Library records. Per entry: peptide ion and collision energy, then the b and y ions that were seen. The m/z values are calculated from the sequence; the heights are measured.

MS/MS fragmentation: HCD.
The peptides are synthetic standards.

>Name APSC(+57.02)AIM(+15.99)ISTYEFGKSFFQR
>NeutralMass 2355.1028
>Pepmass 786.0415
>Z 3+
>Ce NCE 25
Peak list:
'169.097','582' b2
'175.119','406' y1
'256.129','404' b3
'416.160','354' b4
'435.235','134' y7++
'487.197','283' b5
'508.769','318' y8++
'573.291','141' y9++
'600.281','350' b6
'684.346','671' y5
'705.346','218' y11++
'748.862','493' y12++
'805.404','536' y13++
'860.400','315' b8
'869.463','509' y7
'878.922','688' y14++
'935.464','755' y15++
'970.982','595' y16++
'1016.531','426' y8
'1050.998','426' y17++
'1094.514','999' y18++
'1145.574','233' y9
END

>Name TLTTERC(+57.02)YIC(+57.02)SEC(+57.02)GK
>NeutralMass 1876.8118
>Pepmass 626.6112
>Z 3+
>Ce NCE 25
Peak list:
'147.113','2' y1
'204.134','4' y2
'215.139','114' b2
'316.187','14' b3
'364.165','20' y3
'370.639','15' y6++
'427.181','2' y7++
'431.708','4' b7++
'493.208','3' y4
'513.240','11' b8++
'569.782','4' b9++
'580.240','36' y5
'666.778','19' y10++
'731.300','33' y11++
'740.270','104' y6
'781.823','150' y12++
'832.347','999' y13++
'853.354','24' y7
'862.409','7' b7
'888.889','27' y14++
'1025.472','25' b8
'1138.556','10' b9
END

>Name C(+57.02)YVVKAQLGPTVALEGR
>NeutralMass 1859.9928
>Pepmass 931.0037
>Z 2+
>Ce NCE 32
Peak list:
'175.119','19' y1
'232.140','136' y2
'324.101','597' b2
'361.183','59' y3
'423.170','999' b3
'474.267','55' y4
'522.238','225' b4
'545.304','103' y5
'644.373','18' y6
'650.333','45' b5
'670.388','241' y13++
'719.922','175' y14++
'721.370','236' b6
'769.457','70' y15++
'842.473','299' y8
'849.429','152' b7
'850.988','11' y16++
'899.495','896' y9
'962.513','135' b8
'1012.579','420' y10
'1019.534','36' b9
'1140.637','429' y11
'1211.674','837' y12
'1316.703','14' b12
'1339.769','381' y13
'1438.838','176' y14
'1537.906','38' y15
END

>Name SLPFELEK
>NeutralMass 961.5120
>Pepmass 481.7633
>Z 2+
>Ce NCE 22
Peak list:
'147.113','6' y1
'201.123','152' b2
'276.155','1' y2
'298.176','1' b3
'381.705','999' y6++
'389.239','3' y3
'438.247','7' y7++
'518.282','9' y4
'665.350','19' y5
'762.403','468' y6
'816.414','1' b7
END

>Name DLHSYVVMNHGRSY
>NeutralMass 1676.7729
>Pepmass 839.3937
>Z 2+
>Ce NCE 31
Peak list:
'229.118','11' b2
'269.113','10' y2
'366.177','999' b3
'425.214','124' y3
'453.209','418' b4
'482.227','212' y8++
'482.236','212' y4
'531.761','20' y9++
'613.293','23' y10++
'616.273','204' b5
'619.295','205' y5
'656.809','90' y11++
'705.341','57' b12++
'715.341','279' b6
'725.338','695' y12++
'733.338','282' y6
'748.857','42' b13++
'781.880','145' y13++
'814.409','120' b7
'864.378','547' y7
'945.450','35' b8
'963.447','740' y8
'1059.493','25' b9
'1062.515','599' y9
'1196.552','20' b10
'1225.578','608' y10
'1312.610','959' y11
'1449.669','42' y12
END

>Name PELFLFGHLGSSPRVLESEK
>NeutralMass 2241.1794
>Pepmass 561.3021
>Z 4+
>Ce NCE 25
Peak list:
'147.113','102' y1
'227.103','457' b2
'340.187','151' b3
'363.187','62' y3
'471.248','301' b8++
'480.260','141' y13+++
'487.255','44' b4
'492.230','7' y4
'499.267','112' y14+++
'527.790','113' b9++
'548.290','135' y15+++
'556.300','21' b10++
'566.304','27' y10++
'584.326','8' b16+++
'585.984','187' y16+++
'594.815','521' y11++
'599.816','8' b11++
'600.339','69' b5
'605.314','8' y5
'627.340','66' b17+++
'635.007','467' y17+++
'643.332','12' b12++
'651.357','419' y12++
'656.351','35' b18+++
'672.702','999' y18+++
'699.365','94' b19+++
'704.383','8' y6
'715.716','414' y19+++
'719.886','76' y13++
'747.408','16' b6
'748.397','206' y14++
'804.429','38' b7
'821.931','180' y15++
'878.473','89' y16++
'940.507','9' b17++
'941.488','24' b8
'952.007','28' y17++
'984.023','8' b18++
END

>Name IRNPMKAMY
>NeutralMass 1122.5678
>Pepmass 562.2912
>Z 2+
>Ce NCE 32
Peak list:
'182.081','999' y1
'313.122','220' y2
'384.235','182' b3
'406.234','609' b7++
'471.754','235' b8++
'612.329','476' b5
'740.424','477' b6
'811.461','238' b7
END

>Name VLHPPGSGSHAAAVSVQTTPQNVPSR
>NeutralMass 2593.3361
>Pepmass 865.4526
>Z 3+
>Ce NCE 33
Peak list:
'175.119','213' y1
'359.204','439' y3
'399.217','145' y7++
'485.249','465' b10++
'520.767','544' b11++
'556.286','999' b12++
'572.315','100' y5
'591.804','917' b13++
'641.339','311' b14++
'684.855','135' b15++
'700.374','77' y6
'797.426','917' y7
'798.418','338' b17++
'832.431','147' b9
'898.474','318' y8
'899.466','159' b19++
'969.490','79' b10
'999.522','532' y9
'1127.580','519' y10
'1182.601','112' b13
'1226.649','174' y11
'1313.681','563' y12
'1412.749','121' y13
END

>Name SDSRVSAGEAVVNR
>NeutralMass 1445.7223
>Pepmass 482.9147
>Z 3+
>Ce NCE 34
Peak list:
'175.119','279' y1
'194.619','10' y3++
'203.066','69' b2
'223.603','8' b4++
'244.153','37' y4++
'273.138','17' b5++
'279.672','6' y5++
'289.162','235' y2
'316.654','19' b6++
'352.172','10' b7++
'380.683','19' b8++
'388.230','999' y3
'445.204','50' b9++
'446.199','68' b4
'480.723','13' b10++
'487.299','599' y4
'501.272','45' y10++
'545.268','47' b5
'558.336','560' y5
'622.839','188' y12++
'632.300','105' b6
'680.352','57' y13++
'703.337','133' b7
'744.400','102' y7
'760.358','278' b8
'815.437','23' y8
'889.401','322' b9
'902.469','10' y9
'960.438','167' b10
'1059.506','15' b11
END

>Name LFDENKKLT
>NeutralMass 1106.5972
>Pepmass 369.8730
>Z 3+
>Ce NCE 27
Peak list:
'120.066','185' y1
'245.173','3' y4++
'261.160','33' b2
'302.195','55' y5++
'361.245','62' y3
'366.716','104' y6++
'376.187','18' b3
'424.230','627' y7++
'438.235','293' b7++
'489.340','44' y4
'494.777','3' b8++
'497.764','999' y8++
'505.229','4' b4
'603.382','62' y5
'732.425','62' y6
'847.452','74' y7
'875.462','42' b7
END

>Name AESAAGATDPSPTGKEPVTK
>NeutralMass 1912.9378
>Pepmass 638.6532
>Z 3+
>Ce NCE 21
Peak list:
'147.113','3' y1
'201.087','422' b2
'248.160','10' y2
'288.119','141' b3
'359.156','115' b4
'430.193','204' b5
'444.282','16' y4
'478.774','28' y9++
'487.215','34' b6
'558.252','47' b7
'570.817','309' y11++
'628.330','65' y12++
'659.299','13' b8
'678.854','214' y13++
'714.372','168' y14++
'735.839','3' b16++
'742.883','999' y15++
'774.326','41' b9
'778.402','596' y16++
'813.920','193' y17++
'857.436','706' y18++
'921.958','9' y19++
'956.541','5' y9
'1140.626','16' y11
END

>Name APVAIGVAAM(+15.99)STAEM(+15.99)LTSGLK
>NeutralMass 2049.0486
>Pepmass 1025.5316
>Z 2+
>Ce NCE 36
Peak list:
'147.113','111' y1
'169.097','373' b2
'260.197','44' y2
'268.166','999' b3
'317.218','73' y3
'339.203','937' b4
'404.250','153' y4
'452.287','107' b5
'505.298','201' y5
'509.308','128' b6
'608.377','66' b7
'618.382','123' y6
'679.414','36' b8
'765.417','58' y7
'894.460','40' y8
'965.497','45' y9
'1066.545','38' y10
'1153.577','83' y11
'1442.687','42' y14
END